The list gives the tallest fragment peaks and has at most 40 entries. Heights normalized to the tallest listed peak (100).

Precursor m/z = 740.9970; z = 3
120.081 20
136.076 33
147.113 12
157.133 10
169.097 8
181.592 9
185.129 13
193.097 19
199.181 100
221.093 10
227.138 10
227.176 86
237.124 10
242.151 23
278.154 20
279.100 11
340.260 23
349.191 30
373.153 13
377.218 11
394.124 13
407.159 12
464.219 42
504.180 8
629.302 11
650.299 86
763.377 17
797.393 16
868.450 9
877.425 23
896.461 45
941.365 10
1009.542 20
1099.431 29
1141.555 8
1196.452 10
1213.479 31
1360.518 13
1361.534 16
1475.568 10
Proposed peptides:
1. LLLAGYDDFNC(cys)NIWDAMK - 90%
Mods: cysteinylation on C11; Elemental formula: C98H145N23O30S3; Intensity explained: 78%; Bond coverage: 12 of 17; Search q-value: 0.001; Taxon: Homo sapiens; Residues the ladder does not order: A4-D7, D8-F9
Peak assignments:
m/z 147.11: y1
m/z 278.15: y2
m/z 349.19: y3
m/z 464.22: y4
m/z 650.30: y5
m/z 763.38: y6
m/z 877.43: y7
m/z 1099.43: y8
m/z 1213.48: y9
m/z 1475.57: y11
m/z 941.37: y15++
m/z 227.18: b2
m/z 340.26: b3
m/z 1196.45: y9-NH3
m/z 199.18: a2
m/z 157.13: internal LA-CO
m/z 185.13: internal LA
m/z 193.10: internal GY-CO
m/z 221.09: internal GY
m/z 242.15: internal LAG
m/z 279.10: internal YD
m/z 373.15: internal WDA
m/z 394.12: internal YDD
m/z 407.16: internal AGYD
m/z 120.08: Imm-F
m/z 136.08: Imm-Y

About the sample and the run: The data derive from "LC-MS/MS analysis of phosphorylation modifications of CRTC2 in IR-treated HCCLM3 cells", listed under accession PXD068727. The sample was sourced from Homo sapiens. The sample: strain: HCCLM3; material: cells; treatment: ionizing irradiation; extract: CRTC2 pull-down, tryptic digest. Proteolysis: trypsin. Instrument: Orbitrap Eclipse (fragmentation by HCD).